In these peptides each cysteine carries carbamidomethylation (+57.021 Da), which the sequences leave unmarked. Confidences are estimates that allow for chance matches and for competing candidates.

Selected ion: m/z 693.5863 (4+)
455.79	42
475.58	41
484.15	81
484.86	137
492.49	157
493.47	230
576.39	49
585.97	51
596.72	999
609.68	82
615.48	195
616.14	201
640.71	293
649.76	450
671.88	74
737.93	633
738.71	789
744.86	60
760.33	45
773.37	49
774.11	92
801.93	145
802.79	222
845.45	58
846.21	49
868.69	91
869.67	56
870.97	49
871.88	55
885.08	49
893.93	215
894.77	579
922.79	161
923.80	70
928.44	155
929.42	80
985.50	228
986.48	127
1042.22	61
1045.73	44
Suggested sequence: none found
Measured neutral mass: 2770.316 Da

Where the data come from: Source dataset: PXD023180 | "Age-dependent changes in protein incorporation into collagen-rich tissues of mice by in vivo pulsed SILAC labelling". Origin (species): Mus musculus. Protease for the digest: trypsin. Peptides were fragmented with CID. Fragment masses are of low resolution, good to about 0.5 m/z.